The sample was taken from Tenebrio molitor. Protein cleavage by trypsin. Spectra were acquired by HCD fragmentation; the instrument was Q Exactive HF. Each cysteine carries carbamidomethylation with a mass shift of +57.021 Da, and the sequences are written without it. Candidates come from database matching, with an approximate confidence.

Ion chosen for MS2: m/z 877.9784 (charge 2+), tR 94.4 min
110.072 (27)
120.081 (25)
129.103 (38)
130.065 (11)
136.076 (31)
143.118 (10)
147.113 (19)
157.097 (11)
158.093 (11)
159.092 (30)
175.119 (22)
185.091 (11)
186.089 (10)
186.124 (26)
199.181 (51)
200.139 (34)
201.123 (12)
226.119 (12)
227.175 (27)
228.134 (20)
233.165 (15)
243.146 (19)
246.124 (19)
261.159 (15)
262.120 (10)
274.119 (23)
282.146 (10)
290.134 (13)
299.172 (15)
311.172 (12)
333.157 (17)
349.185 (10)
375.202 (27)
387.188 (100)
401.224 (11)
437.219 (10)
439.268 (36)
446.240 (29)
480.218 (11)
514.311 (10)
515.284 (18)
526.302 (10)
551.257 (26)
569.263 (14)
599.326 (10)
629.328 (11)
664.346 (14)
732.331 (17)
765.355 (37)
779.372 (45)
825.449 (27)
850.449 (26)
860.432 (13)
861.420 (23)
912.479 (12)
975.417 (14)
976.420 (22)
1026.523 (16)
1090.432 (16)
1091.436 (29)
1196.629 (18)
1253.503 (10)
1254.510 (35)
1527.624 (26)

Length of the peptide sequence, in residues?
Peptide length = 17 residues.

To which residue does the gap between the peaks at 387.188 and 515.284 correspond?
The spacing comes out at 128.096. That corresponds to lysine (K), residue mass 128.095.

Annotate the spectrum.
m/z 120.08: imm(F)
m/z 233.17: a2
m/z 261.16: b2
m/z 282.15: internal-PPS
m/z 290.13: y3
m/z 299.17: internal-NAL
m/z 311.17: internal-PVN
m/z 333.16: internal-FNA
m/z 375.20: b3
m/z 387.19: y4
m/z 439.27: internal-PVNK
m/z 446.24: b4
m/z 515.28: y5
m/z 599.33: b6-NH3
m/z 629.33: y6
m/z 825.45: y8
m/z 912.48: y9
m/z 1026.52: y10
m/z 1196.63: y12

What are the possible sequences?
- LFNALGINSPVNKPPSS (confidence 0.99)
Likely also present: LISWYDNEYGYSSR, 2+, precursor 876.90. Ions: y1 175.12, b2 227.18, y3 349.19, y6 732.33, y8 975.42, y10 1253.50